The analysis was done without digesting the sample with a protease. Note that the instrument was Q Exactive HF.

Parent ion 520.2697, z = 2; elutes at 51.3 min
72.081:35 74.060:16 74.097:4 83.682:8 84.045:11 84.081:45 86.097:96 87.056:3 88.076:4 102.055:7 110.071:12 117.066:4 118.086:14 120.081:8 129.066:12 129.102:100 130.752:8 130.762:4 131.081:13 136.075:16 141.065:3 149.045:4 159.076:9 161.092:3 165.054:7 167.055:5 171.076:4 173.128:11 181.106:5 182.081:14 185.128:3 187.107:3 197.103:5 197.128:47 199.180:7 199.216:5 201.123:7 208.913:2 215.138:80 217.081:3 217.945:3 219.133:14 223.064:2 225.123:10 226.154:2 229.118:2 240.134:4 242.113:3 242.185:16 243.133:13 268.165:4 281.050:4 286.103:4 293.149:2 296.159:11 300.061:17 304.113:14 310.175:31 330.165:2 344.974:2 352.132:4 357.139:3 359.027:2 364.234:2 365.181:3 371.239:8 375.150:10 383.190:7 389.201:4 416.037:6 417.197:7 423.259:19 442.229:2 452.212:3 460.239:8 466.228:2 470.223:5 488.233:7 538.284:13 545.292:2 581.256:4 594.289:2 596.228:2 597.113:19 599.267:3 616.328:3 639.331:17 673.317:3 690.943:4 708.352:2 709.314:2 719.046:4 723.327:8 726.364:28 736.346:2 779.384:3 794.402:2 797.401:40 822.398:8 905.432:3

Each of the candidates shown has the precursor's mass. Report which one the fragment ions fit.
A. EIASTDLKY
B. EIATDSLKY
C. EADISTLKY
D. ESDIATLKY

Best fit: A
Tally of matched b and y ions: 8 for A, 6 for B, 3 for C and 4 for D.

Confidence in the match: 0.99
Assignments: immonium L/I (86.097); a2 (215.138); immonium K-NH3 (84.081); y7 (797.401); y2 (310.175); y6 (726.364); y3 (423.259); y5 (639.331); immonium Y (136.075); immonium T (74.060); int(STD) (304.113); y1 (182.081); y4 (538.284); b2 (243.133); immonium E-H2O (84.045); b3-H2O (296.159); b2-H2O (225.123); int(ASTD) (375.150); a1 (102.055); int(STDL) (417.197); b4-H2O (383.190); int(STD-H2O) (286.103); y7-H2O (779.384); b6-H2O (599.267); y2-NH3 (293.149); y6-H2O (708.352); int(TDL) (330.165)